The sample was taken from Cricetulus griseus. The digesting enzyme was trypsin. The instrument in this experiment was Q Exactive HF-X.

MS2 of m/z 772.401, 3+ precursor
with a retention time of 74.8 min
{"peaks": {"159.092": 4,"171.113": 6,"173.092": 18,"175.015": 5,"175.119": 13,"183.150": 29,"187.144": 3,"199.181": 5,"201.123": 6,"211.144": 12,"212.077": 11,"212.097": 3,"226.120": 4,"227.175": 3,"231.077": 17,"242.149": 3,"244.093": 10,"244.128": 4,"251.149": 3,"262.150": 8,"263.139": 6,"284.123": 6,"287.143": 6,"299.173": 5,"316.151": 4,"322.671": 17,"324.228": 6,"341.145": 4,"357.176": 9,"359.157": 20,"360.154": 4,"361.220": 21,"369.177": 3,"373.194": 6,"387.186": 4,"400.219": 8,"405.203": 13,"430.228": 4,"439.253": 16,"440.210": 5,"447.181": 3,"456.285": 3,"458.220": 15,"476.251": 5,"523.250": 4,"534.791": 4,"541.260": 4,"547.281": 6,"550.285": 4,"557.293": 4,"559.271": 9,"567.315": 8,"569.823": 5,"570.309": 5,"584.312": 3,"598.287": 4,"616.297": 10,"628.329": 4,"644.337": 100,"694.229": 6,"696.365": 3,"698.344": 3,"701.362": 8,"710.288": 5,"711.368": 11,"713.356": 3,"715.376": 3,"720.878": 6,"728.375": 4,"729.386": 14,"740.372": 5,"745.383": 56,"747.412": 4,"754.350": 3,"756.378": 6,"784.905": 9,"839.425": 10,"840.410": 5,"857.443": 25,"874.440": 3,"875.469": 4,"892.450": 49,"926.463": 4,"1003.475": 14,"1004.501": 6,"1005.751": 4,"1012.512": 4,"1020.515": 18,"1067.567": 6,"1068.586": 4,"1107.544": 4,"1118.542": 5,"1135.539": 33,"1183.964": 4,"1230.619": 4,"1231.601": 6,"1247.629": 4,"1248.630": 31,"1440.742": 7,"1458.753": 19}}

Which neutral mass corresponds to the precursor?
2314.181 Da, obtained as 3 × (m/z − 1.00728).

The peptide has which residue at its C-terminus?
That is arginine (R).

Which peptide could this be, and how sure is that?
TAADVTGLQPILN[Deamidated]QFTPAN[Deamidated]VSR, 0.99

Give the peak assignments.
171.11: internal GL
173.09: b(2)
175.12: y(1)
183.15: internal PI-CO
199.18: internal IL-CO
201.12: internal VT
211.14: internal PI
226.12: b(3)-H2O
227.18: internal IL
242.15: internal LQ
244.09: internal N[Deamidated]Q
244.13: b(3)
262.15: y(2)
284.12: internal PAN[Deamidated]
299.17: internal GLQ
316.15: internal DVT
322.67: y(6)^2
324.23: internal PIL
341.15: b(4)-H2O
357.18: internal LN[Deamidated]Q
359.16: b(4)
361.22: y(3)
373.19: y(7)^2
387.19: internal ADVT
400.22: internal TGLQ
430.23: a(5)
439.25: internal PILN[Deamidated]
440.21: b(5)-H2O
458.22: b(5)
476.25: y(4)
541.26: b(6)-H2O
547.28: y(5)
559.27: b(6)
567.32: internal PILN[Deamidated]Q
598.29: b(7)-H2O
616.30: b(7)
644.34: y(6)
711.37: b(8)-H2O
720.88: y(13)-H2O^2
729.39: b(8)
745.38: y(7)
784.91: y(14)-H2O^2
839.43: b(9)-H2O
840.41: b(9)-NH3
857.44: b(9)
874.44: y(8)-H2O
892.45: y(8)
1003.48: y(9)-NH3
1020.52: y(9)
1067.57: b(11)
1135.54: y(10)
1230.62: y(11)-H2O
1231.60: y(11)-NH3
1248.63: y(11)
1440.74: y(13)-H2O
1458.75: y(13)

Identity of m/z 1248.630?
m/z 1248.630 represents y(11), namely the last 11 residues (LNQFTPANVSR), charge 1+.